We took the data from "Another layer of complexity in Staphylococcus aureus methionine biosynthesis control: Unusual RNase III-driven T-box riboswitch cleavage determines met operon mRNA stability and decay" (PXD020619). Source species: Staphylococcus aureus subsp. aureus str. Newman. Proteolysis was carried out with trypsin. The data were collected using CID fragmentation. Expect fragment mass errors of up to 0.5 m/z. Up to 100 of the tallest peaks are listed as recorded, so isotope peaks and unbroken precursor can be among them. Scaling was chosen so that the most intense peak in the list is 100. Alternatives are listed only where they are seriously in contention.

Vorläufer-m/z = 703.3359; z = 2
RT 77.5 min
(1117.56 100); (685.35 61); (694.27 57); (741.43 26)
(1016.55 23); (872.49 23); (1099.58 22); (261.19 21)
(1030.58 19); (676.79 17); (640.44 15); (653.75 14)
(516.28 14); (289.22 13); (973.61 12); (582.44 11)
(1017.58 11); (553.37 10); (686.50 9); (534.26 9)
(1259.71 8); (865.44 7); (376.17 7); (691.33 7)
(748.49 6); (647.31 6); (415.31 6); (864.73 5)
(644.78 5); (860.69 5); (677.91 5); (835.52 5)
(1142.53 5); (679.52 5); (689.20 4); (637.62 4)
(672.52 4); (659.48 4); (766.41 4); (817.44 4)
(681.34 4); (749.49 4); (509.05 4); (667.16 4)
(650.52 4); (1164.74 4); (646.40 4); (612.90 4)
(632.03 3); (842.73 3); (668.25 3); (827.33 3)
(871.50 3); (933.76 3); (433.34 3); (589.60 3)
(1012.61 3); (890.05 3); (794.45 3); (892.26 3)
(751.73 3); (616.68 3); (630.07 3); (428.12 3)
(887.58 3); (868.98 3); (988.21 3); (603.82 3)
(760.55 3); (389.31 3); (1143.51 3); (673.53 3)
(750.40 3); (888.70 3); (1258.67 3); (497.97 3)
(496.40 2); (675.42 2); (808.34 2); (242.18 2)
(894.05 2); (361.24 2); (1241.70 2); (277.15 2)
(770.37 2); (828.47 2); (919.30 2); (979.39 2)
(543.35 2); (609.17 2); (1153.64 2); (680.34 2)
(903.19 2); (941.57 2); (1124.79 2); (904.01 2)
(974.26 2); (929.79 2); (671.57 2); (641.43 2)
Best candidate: (+26.02)-VYSGTMTSGSYVK
Probability correct: 40%
Also possible: other (60%)
Assignments: 496.40: y4 | 553.37: y5 | 640.44: y6 | 741.43: y7 | 872.49: y8 | 973.61: y9 | 1030.58: y10 | 1117.56: y11 | 289.22: b2 | 376.17: b3 | 433.34: b4 | 534.26: b5 | 766.41: b7 | 1259.71: b12 | 1012.61: y10-H2O | 1099.58: y11-H2O | 415.31: b4-H2O | 516.28: b5-H2O | 647.31: b6-H2O | 748.49: b7-H2O | 835.52: b8-H2O | 979.39: b10-H2O | 1142.53: b11-H2O | 1241.70: b12-H2O | 261.19: a2 | 694.27: p-H2O(2+) | 641.43: y6+i | 749.49: b7-H2O+i | 1143.51: b11-H2O+i